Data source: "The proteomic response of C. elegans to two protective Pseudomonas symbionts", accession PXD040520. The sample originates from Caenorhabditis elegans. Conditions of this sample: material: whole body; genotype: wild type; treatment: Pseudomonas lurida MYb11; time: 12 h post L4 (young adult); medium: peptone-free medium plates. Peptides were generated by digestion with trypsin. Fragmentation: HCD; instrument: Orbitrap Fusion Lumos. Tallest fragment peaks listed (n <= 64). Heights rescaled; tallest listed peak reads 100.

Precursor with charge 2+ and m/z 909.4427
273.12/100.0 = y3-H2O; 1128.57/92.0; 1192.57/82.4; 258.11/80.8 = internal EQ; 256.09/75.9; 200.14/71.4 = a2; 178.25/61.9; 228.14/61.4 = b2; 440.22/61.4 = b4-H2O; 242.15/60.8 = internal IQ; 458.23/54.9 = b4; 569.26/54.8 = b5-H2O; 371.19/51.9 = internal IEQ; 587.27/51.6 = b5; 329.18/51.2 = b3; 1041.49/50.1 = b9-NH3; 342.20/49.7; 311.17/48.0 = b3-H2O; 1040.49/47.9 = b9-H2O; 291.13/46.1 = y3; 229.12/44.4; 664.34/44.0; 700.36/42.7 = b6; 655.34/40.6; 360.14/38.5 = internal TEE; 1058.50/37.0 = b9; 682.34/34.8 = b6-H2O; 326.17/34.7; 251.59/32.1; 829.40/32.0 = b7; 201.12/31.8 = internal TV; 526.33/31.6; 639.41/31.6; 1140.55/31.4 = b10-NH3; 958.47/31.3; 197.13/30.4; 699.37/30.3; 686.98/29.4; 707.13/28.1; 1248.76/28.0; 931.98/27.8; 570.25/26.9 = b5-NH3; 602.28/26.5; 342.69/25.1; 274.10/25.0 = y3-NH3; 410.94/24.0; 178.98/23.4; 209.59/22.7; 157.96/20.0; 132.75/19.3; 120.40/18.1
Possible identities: {"NLTEEIEQTVQEIQGS": "99%"}
Chemical formula: C75H124N20O32 | Monoisotopic mass: 1816.8691 Da | Precursor error: +1.0 ppm | Explained intensity: 54% | Bond coverage: 8 of 15 | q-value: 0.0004 | Species: Caenorhabditis elegans | Order taken from the database: N1-L2, Q8-T9, V10-I13, Q14-S16